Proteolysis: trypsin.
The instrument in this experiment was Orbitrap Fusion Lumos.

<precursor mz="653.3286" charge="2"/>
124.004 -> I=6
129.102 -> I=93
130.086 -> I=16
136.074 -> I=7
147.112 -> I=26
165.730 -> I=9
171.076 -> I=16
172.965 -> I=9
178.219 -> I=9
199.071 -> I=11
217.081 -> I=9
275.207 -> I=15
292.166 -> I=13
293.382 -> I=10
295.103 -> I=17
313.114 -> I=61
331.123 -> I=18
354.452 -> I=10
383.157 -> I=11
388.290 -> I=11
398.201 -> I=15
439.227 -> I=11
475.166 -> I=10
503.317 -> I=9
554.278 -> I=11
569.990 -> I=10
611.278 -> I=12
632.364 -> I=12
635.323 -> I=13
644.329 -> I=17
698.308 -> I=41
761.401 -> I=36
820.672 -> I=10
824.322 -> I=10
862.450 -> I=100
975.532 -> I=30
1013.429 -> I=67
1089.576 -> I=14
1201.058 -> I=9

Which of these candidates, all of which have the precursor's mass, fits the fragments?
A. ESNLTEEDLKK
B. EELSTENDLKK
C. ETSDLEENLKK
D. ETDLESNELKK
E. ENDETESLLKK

Best fit: A
Number of matched b and y ions: 11 for A, 4 for B, 3 for C, 3 for D and 3 for E.

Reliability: 0.99
Matched peaks: y1-18 at 129.102; y1-17 at 130.086; y1 at 147.112; b2-18 at 199.071; b2 at 217.081; y2 at 275.207; b3-18 at 313.114; b3 at 331.123; y3 at 388.290; TEED internal at 475.166; y4 at 503.317; y5 at 632.364; p-18^2 at 644.329; y6 at 761.401; y7 at 862.450; y8 at 975.532; y9 at 1089.576